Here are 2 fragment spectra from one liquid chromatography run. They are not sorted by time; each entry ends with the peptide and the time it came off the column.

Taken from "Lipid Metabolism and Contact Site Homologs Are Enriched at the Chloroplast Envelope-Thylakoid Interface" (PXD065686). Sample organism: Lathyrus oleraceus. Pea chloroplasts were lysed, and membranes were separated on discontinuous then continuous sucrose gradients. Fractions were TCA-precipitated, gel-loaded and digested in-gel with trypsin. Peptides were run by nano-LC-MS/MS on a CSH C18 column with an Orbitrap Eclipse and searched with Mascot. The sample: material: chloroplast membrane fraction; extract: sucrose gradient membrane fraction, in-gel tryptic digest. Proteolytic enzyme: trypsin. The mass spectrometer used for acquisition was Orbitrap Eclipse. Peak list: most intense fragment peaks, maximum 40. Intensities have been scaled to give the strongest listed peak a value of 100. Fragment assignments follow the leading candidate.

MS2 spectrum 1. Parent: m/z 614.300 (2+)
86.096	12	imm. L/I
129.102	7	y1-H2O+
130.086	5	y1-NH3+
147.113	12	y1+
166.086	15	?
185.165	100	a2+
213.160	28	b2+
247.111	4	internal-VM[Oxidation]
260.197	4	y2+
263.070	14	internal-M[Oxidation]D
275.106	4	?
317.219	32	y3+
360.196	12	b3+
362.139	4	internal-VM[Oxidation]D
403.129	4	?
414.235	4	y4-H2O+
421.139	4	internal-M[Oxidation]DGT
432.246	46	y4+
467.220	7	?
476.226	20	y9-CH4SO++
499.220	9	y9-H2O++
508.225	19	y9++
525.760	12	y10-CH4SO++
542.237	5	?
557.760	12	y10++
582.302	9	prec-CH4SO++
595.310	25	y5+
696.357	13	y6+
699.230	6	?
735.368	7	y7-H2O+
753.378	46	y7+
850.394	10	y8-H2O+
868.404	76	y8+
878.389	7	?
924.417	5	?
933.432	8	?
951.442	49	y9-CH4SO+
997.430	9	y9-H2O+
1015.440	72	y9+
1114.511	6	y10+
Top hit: LVM[Oxidation]DGTYN[Deamidated]GIK - 0.99
Eluted at 34.2 min

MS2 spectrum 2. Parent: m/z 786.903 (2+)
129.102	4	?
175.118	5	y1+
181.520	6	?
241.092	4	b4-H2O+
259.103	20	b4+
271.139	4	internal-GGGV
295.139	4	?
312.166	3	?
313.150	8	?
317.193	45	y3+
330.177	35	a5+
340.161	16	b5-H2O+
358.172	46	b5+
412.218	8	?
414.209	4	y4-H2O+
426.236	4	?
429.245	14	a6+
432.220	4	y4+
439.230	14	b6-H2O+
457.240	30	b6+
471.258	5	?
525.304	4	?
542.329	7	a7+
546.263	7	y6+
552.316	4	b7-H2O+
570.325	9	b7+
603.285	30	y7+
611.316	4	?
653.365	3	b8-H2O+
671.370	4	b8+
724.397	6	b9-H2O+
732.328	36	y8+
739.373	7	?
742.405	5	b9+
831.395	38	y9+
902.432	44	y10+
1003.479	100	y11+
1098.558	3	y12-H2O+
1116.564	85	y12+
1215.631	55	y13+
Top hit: SGGGVVITAVEGGGN[Deamidated]AAR - 0.99
Eluted at 53.8 min